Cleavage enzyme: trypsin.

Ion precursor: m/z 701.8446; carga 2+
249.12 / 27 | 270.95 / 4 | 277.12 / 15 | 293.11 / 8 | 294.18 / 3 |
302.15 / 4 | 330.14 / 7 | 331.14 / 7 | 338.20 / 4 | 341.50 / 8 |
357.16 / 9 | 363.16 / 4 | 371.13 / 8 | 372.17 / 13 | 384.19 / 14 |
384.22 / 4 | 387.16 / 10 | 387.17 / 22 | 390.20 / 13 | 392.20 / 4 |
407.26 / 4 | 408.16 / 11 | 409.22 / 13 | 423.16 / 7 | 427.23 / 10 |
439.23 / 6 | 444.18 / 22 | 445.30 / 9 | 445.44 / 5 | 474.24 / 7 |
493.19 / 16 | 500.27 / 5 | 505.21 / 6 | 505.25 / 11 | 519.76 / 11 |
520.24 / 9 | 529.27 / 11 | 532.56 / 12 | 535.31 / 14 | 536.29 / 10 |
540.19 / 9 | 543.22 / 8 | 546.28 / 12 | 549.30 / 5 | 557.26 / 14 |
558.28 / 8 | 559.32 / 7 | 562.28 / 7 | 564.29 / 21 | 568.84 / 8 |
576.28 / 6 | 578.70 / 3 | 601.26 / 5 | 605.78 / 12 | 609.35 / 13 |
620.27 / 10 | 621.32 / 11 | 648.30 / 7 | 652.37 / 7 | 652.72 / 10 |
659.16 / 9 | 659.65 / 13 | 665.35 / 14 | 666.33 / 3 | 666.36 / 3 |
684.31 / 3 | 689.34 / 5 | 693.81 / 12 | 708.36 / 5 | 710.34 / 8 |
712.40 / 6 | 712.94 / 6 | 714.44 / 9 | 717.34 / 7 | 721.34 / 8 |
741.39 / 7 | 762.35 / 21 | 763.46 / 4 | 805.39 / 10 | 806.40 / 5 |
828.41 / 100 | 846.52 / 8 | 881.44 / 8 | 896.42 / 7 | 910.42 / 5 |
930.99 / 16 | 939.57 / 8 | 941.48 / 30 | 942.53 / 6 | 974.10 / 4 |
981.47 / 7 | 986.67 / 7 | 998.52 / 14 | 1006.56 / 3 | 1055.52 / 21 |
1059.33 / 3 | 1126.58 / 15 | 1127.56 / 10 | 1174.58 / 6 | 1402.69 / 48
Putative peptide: EFAGGLYEELFK, probability 0.99
PTMs: none
Calculated monoisotopic mass: 1401.6816 Da
Share of listed intensity explained: 32%
Cleavages seen: 8 of 11
Neutral mass: 1401.675 Da
Peak labels:
a2	249.12
b2	277.12
y2	294.18
b3-H2O	330.14
b4-H2O	387.17
internal ELF	390.20
y3	407.26
b5-H2O	444.18
y9-NH3^2	519.76
b6-H2O	557.26
y5	665.35
y6	828.41
y7	941.48
y8-NH3	981.47
y8	998.52
y9	1055.52
y10	1126.58